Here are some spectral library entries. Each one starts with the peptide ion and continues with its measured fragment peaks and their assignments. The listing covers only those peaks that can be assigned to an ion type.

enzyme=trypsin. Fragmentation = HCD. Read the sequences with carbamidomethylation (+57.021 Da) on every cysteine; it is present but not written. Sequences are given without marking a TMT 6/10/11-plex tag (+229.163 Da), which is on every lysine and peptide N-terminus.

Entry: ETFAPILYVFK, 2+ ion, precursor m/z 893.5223
120.080	14	imm(F)
136.075	10	imm(Y)
230.169	100	intact tag
324.225	6	internal-PIL
331.216	8	a1
359.211	14	b1
376.273	20	y1
460.257	20	b2
523.341	19	y2
579.329	13	a3
607.324	27	b3
622.408	13	y3
650.367	8	a4
678.360	36	b4
775.411	6	b5
785.467	9	y4
860.501	6	a6
888.495	16	b6
898.553	8	y5
1001.577	13	b7
1108.694	16	y7
1164.638	4	b8
Reliability: 0.99

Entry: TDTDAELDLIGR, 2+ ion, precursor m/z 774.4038
112.086	8	imm(R-NH3)
158.091	13	y1-NH3
175.118	37	y1
201.086	5	internal-AE
201.122	4	internal-LD-CO
215.113	14	y2-NH3
229.117	7	internal-LD
230.169	47	intact tag
232.139	14	y2
303.221	10	a1
328.195	7	y3-NH3
331.216	12	b1
342.200	4	internal-LDL
345.222	11	y3
358.158	4	internal-ELD
429.195	6	internal-DAEL
441.278	3	y4-NH3
446.242	39	b2
458.306	92	y4
547.289	7	b3
556.305	3	y5-NH3
573.332	8	y5
662.314	62	b4
686.415	22	y6
733.351	32	b5
765.398	10	prec-H2O++
815.458	6	y7
834.397	9	a6
862.392	61	b6
886.492	66	y8
975.476	11	b7
1001.517	9	y9
1072.492	8	b8-H2O
1090.502	100	b8
1102.567	37	y10
1203.586	16	b9
1217.591	13	y11
Reliability: 0.99

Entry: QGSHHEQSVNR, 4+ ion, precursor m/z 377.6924
110.070	100	imm(H)
112.086	3	imm(R-NH3)
158.091	5	y1-NH3
175.118	24	y1
225.097	2	internal-SH
230.169	11	intact tag
239.112	2	internal-HE-CO
249.097	3	internal-HE-H2O
267.107	5	internal-HE
272.134	18	y2-NH3
275.123	5	internal-HH
289.160	34	y2
302.485	2	b6+++
320.173	3	b4++
330.232	4	a1
358.226	8	b1
388.228	12	y3
388.701	12	b5++
415.248	7	b2
444.711	2	b6-NH3++
453.222	14	b6++
474.284	2	a3
475.259	17	y4
502.279	10	b3
517.250	6	b7++
586.289	6	y5-NH3
603.316	2	y5
611.341	13	a4
621.326	5	b4-H2O
622.311	5	b4-NH3
639.336	39	b4
869.420	2	y7
Reliability: 0.99